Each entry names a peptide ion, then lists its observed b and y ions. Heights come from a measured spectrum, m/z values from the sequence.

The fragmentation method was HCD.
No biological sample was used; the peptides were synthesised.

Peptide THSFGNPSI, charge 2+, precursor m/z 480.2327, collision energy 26
132.102(11) "y1"
219.134(4) "y2"
239.114(12) "b2"
316.187(32) "y3"
322.643(5) "b6 2+"
326.146(4) "b3"
371.169(14) "b7 2+"
414.685(9) "b8 2+"
473.214(2) "b4"
530.236(4) "b5"
644.279(100) "b6"
741.331(1) "b7"
828.363(11) "b8"

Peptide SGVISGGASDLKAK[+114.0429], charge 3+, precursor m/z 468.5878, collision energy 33
131.081(4) "y1 2+"
145.061(31) "b2"
244.129(100) "b3"
261.156(20) "y1"
332.193(33) "y2"
357.213(10) "b4"
388.219(6) "y6 2+"
423.738(14) "y7 2+"
444.245(7) "b5"
452.248(11) "y8 2+"
460.288(43) "y3"
480.759(5) "y9 2+"
524.275(8) "y10 2+"
558.288(3) "b7"
572.304(2) "b13 2+"
573.372(50) "y4"
580.817(3) "y11 2+"
629.325(3) "b8"
688.399(38) "y5"
716.357(3) "b9"
775.431(58) "y6"
846.468(21) "y7"
903.489(13) "y8"
960.511(17) "y9"
1047.543(19) "y10"

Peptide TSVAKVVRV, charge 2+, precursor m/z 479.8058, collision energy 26
118.086(13) "y1"
189.087(27) "b2"
288.155(18) "b3"
336.232(22) "y6 2+"
359.193(9) "b4"
373.256(10) "y3"
385.766(48) "y7 2+"
421.266(21) "b8 2+"
429.282(52) "y8 2+"
472.324(46) "y4"
586.356(20) "b6"
600.419(42) "y5"
671.456(100) "y6"
770.525(40) "y7"

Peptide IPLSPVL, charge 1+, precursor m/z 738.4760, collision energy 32
211.144(36) "b2"
231.170(13) "y2"
324.228(19) "b3"
328.223(100) "y3"
411.260(73) "b4"
415.255(40) "y4"
607.381(23) "b6"
625.392(41) "y6"

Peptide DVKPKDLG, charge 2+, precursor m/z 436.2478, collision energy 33
189.123(10) "y2"
215.103(9) "b2"
265.153(1) "y5 2+"
284.676(4) "b5 2+"
329.200(14) "y6 2+"
342.190(11) "b6 2+"
378.734(7) "y7 2+"
398.732(4) "b7 2+"
432.245(12) "y4"
440.250(1) "b4"
529.298(100) "y5"
568.345(4) "b5"
657.393(46) "y6"
683.372(12) "b6"

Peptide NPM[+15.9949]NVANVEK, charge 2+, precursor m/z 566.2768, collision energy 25
147.113(7) "y1"
212.103(5) "b2"
276.155(7) "y2"
359.138(3) "b3"
375.224(3) "y3"
460.729(12) "y8 2+"
473.181(2) "b4"
489.267(5) "y4"
509.255(100) "y9 2+"
560.304(22) "y5"
572.250(5) "b5"
643.287(3) "b6"
659.372(7) "y6"
757.330(2) "b7"
773.415(15) "y7"
856.398(4) "b8"
920.451(9) "y8"
985.441(2) "b9"

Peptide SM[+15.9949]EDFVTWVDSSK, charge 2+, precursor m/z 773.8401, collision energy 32
147.113(11) "y1"
234.145(16) "y2"
235.075(100) "b2"
321.177(45) "y3"
364.117(26) "b3"
436.204(75) "y4"
479.144(38) "b4"
535.272(58) "y5"
626.213(12) "b5"
721.352(51) "y6"
725.281(4) "b6"
822.399(99) "y7"
826.329(2) "b7"
921.468(50) "y8"
1068.536(30) "y9"
1183.563(30) "y10"
1312.606(47) "y11"

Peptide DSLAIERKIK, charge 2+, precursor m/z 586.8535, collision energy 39
147.113(35) "y1"
203.066(30) "b2"
260.197(11) "y2"
316.150(25) "b3"
387.187(21) "b4"
388.292(6) "y3"
393.763(6) "y6 2+"
429.282(16) "y7 2+"
485.824(11) "y8 2+"
513.801(8) "b9 2+"
529.340(11) "y9 2+"
544.393(16) "y4"
673.436(38) "y5"
785.415(3) "b7"
786.520(61) "y6"
857.557(100) "y7"
913.510(32) "b8"
970.641(14) "y8"
1026.594(4) "b9"

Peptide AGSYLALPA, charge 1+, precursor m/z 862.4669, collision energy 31
129.066(3) "b2"
187.108(55) "y2"
216.098(10) "b3"
300.192(31) "y3"
371.229(4) "y4"
379.161(22) "b4"
484.313(4) "y5"
492.245(67) "b5"
563.282(100) "b6"
676.366(19) "b7"

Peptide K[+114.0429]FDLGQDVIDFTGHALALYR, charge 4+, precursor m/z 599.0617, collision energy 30
175.119(3) "y1"
309.666(1) "b4 2+"
338.182(7) "y2"
390.214(6) "b2"
402.206(4) "b6 2+"
422.245(6) "y7 2+"
450.756(7) "y8 2+"
451.266(6) "y3"
459.719(14) "b7 2+"
501.280(15) "y9 2+"
505.241(8) "b3"
509.254(1) "b8 2+"
522.303(9) "y4"
574.814(29) "y10 2+"
618.325(19) "b4"
623.309(4) "b10 2+"
632.328(82) "y11 2+"
635.388(10) "y5"
675.346(15) "b5"
688.870(100) "y12 2+"
706.425(15) "y6"
738.404(13) "y13 2+"
795.917(24) "y14 2+"
803.405(8) "b6"
843.484(7) "y7"
900.505(12) "y8"
918.432(39) "b7"
1001.553(7) "y9"
1017.500(12) "b8"
1148.621(2) "y10"
1263.648(3) "y11"

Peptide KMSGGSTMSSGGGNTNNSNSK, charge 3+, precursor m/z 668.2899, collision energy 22
147.113(5) "y1"
234.145(35) "y2"
260.143(5) "b2"
348.188(25) "y3"
382.680(25) "y7 2+"
434.189(35) "b9 2+"
435.220(40) "y4"
439.702(30) "y8 2+"
468.212(25) "y9 2+"
477.705(20) "b10 2+"
496.723(40) "y10 2+"
506.215(10) "b11 2+"
525.234(85) "y11 2+"
534.726(25) "b12 2+"
549.263(50) "y5"
563.237(35) "b13 2+"
568.750(70) "y12 2+"
612.266(60) "y13 2+"
620.258(65) "b14 2+"
649.297(40) "b7"
663.306(85) "y6"
670.782(100) "b15 2+"
727.804(10) "b16 2+"
764.353(90) "y7"
780.338(75) "b8"
784.825(30) "b17 2+"
828.341(10) "b18 2+"
828.848(20) "y18 2+"
867.370(65) "b9"
878.396(60) "y8"
885.362(25) "b19 2+"
928.879(25) "b20 2+"
935.418(30) "y9"
954.402(50) "b10"
992.439(55) "y10"
1011.423(50) "b11"
1049.461(70) "y11"
1068.445(30) "b12"
1125.466(35) "b13"
1136.493(30) "y12"
1223.525(10) "y13"

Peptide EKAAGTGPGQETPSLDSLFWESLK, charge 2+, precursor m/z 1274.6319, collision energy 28
347.229(67) "y3"
476.271(33) "y4"
662.351(67) "y5"
809.419(33) "y6"
1009.535(67) "y8"
1026.485(33) "b11"
1075.026(33) "y20 2+"
1110.545(33) "y21 2+"
1127.533(67) "b12"
1421.731(100) "y12"
1522.779(67) "y13"
1539.729(33) "b16"